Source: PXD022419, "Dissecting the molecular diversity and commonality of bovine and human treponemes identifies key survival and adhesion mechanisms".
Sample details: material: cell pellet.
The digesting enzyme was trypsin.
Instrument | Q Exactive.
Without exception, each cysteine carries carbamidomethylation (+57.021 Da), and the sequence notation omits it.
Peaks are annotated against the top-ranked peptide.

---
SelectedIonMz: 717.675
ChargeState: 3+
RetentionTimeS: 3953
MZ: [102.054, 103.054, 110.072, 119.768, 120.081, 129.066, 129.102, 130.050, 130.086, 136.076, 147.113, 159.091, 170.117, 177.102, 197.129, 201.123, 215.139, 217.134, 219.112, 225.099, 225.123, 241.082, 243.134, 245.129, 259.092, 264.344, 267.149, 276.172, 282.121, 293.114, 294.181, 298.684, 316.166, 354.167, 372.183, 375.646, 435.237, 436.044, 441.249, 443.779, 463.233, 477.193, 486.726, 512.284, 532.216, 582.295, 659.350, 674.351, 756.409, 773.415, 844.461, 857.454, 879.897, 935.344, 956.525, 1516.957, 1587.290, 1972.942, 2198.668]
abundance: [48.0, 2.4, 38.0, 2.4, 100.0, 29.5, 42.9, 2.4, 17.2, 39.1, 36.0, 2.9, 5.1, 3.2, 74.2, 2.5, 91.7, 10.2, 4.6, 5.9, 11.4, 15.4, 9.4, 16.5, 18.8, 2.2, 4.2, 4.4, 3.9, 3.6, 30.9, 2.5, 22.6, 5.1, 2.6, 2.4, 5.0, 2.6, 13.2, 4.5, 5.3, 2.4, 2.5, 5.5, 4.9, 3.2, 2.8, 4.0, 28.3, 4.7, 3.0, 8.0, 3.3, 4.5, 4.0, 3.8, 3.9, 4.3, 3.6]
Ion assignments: 147.113 y1 +K, 294.181 y2 +F, 441.249 y3 +F, 512.284 y4 +A, 659.350 y5 +F, 756.409 y6 +P, 857.454 y7 +T, 956.525 y8 +V, 243.134 b2 +EI, 129.102 y1-H2O, 130.086 y1-NH3, 276.172 y2-H2O, 225.123 b2-H2O, 354.167 b3-H2O, 102.054 a1, 215.139 a2, 201.123 internal VT, 217.134 internal PF-CO, 219.112 internal FA, 225.099 internal SH, 241.082 internal EE-H2O, 245.129 internal PF, 259.092 internal EE, 282.121 internal SHG, 293.114 internal EY, 316.166 internal PFA, 463.233 internal PFAF, 110.072 imm. H, 120.081 imm. F, 136.076 imm. Y
Match: EIEEYSSHGYVTPFAFFK (99%)
Mods: none | Monoisotopic mass: 2149.9997 Da | Share of listed intensity explained: 77% | Bonds covered: 9 of 17 | Protein: Uracil phosphoribosyltransferase (upp, A0A0B7GS01) | Location: 183-200 | Neutral mass: 2150.003 Da | Order not shown by the fragments: E1-I2, E3-Y10